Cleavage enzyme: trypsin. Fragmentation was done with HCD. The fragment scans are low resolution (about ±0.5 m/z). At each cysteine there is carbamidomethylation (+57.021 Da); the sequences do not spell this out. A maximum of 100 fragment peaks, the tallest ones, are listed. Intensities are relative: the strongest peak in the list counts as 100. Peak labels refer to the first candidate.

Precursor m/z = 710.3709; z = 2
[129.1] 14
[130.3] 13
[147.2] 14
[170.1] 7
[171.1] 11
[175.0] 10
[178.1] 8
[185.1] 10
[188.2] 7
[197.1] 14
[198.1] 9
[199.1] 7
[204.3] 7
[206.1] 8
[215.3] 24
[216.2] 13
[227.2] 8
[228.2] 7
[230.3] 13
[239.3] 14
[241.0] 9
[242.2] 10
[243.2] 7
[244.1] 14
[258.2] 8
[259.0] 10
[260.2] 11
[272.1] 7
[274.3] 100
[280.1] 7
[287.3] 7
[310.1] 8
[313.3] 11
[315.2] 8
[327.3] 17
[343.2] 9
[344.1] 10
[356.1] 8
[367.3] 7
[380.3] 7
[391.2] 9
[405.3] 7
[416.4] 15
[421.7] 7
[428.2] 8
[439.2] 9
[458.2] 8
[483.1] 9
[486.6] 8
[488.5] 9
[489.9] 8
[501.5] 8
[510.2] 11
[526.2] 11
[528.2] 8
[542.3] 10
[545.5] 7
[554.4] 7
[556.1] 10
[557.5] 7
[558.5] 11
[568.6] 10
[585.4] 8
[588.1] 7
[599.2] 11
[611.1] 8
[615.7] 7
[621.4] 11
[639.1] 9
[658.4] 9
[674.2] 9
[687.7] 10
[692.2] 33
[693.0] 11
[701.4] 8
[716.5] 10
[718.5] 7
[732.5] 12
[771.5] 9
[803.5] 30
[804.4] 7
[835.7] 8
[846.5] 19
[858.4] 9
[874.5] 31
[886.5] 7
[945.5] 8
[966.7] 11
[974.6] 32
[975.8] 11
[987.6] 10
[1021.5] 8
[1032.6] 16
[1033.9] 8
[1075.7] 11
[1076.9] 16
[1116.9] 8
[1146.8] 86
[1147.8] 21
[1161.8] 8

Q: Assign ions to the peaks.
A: 274.3 -> y2 +VR | 732.5 -> y8 | 803.5 -> y9 +A | 874.5 -> y10 +A | 987.6 -> y11 +L | 846.5 -> b8 | 974.6 -> b10 +GA | 1146.8 -> b12 +GD | 428.2 -> y4-H2O | 557.5 -> y6-NH3 | 287.3 -> b2-NH3 | 416.4 -> b3-NH3 | 886.5 -> b9-NH3 | 405.3 -> a3 | 701.4 -> precursor-H2O²⁺ | 804.4 -> y9+i | 975.8 -> b10+i | 1147.8 -> b12+i

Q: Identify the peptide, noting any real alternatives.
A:
1. FRELAASAGAGDVR, probability 99%